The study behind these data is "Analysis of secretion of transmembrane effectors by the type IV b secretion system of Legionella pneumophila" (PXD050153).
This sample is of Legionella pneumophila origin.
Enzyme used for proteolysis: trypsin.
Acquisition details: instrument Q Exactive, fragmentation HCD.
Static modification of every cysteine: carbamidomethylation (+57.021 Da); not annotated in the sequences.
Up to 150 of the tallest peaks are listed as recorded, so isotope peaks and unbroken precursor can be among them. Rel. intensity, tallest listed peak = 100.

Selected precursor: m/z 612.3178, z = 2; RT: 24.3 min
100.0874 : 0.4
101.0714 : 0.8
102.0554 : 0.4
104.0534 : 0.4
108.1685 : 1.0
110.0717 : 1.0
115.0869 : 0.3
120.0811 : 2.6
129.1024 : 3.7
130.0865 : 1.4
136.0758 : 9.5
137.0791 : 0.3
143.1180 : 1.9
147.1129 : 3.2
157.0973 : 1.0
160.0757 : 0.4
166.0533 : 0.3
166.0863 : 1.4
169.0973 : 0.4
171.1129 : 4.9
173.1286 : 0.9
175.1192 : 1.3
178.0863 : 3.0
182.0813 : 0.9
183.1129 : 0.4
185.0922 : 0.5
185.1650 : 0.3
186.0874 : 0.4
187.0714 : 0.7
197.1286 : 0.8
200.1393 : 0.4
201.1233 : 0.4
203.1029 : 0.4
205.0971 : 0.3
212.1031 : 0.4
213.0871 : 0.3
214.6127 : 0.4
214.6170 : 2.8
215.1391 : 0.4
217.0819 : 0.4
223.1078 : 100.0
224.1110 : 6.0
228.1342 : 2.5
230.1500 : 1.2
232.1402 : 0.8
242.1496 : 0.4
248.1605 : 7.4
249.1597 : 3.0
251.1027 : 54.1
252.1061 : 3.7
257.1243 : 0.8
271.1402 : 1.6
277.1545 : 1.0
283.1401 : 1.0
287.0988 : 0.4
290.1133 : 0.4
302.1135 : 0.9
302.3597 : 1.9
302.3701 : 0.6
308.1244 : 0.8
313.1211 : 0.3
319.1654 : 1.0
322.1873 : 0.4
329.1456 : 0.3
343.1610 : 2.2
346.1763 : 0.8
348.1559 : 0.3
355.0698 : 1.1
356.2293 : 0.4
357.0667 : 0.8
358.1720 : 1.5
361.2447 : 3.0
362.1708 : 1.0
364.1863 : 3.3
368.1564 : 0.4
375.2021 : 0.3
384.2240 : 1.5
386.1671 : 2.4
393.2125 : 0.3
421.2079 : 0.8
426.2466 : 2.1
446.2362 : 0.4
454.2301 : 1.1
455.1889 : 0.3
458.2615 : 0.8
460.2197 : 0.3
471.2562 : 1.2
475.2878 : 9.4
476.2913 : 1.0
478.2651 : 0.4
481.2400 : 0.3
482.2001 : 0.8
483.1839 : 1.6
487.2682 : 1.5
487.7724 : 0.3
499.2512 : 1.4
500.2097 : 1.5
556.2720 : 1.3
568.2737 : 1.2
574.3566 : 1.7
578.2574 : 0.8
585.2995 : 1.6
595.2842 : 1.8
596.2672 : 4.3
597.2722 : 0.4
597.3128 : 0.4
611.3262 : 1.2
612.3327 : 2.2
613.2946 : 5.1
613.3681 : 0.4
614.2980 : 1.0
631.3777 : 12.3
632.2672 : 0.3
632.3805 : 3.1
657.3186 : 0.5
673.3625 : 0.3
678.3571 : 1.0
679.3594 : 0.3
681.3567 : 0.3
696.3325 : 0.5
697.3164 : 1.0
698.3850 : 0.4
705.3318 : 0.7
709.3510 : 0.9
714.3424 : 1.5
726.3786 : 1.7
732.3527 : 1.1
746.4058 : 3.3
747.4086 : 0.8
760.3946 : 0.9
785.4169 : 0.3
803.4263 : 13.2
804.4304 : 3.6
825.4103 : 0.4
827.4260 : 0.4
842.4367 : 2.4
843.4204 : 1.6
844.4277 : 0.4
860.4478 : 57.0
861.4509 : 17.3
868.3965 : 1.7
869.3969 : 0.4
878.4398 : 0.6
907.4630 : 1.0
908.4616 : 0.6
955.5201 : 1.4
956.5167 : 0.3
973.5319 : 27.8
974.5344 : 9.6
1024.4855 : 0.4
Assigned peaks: [(147.1129, "y1 +K"), (248.1605, "y2 +T"), (361.2447, "y3 +I"), (475.2878, "y4 +N"), (574.3566, "y5 +V"), (631.3777, "y6 +G"), (746.4058, "y7 +D"), (803.4263, "y8 +G"), (860.4478, "y9 +G"), (973.5319, "y10 +L"), (487.2682, "y10^2"), (251.1027, "b2 +SY"), (364.1863, "b3 +L"), (421.2079, "b4 +G"), (129.1024, "y1-18"), (130.0865, "y1-17"), (230.1500, "y2-18"), (458.2615, "y4-17"), (785.4169, "y8-18"), (393.2125, "y8-18^2"), (842.4367, "y9-18"), (843.4204, "y9-17"), (955.5201, "y10-18"), (478.2651, "y10-18^2"), (346.1763, "b3-18"), (460.2197, "b5-18"), (632.2672, "b7-18"), (223.1078, "a2"), (143.1180, "int LG-28"), (157.0973, "int GV"), (171.1129, "int LG"), (197.1286, "int IT-18"), (200.1393, "int NI-28"), (215.1391, "int IT"), (228.1342, "int NI"), (249.1597, "int YL-28"), (271.1402, "int GVN"), (277.1545, "int YL"), (287.0988, "int GGDG"), (329.1456, "int GDGV"), (343.1610, "int LGGD"), (384.2240, "int GVNI"), (386.1671, "int DGVN"), (136.0758, "imm. Y"), (137.0791, "imm. Y+i"), (224.1110, "a2+i"), (252.1061, "b2+i"), (476.2913, "y4+i"), (487.7724, "y10^2+i"), (632.3805, "y6+i"), (747.4086, "y7+i"), (804.4304, "y8+i"), (844.4277, "y9-17+i"), (861.4509, "y9+i"), (956.5167, "y10-18+i"), (974.5344, "y10+i")]
ID: SYLGGDGVNITK - firm, 99%
Mods: none | Formula: C53H86N14O19 | Monoisotopic mass: 1222.6194 Da | Precursor mass error: +1.4 ppm | Cleavages seen: 10 of 11 | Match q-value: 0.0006 | Measured neutral mass: 1222.621 Da | Stretches of unproven order: S1-Y2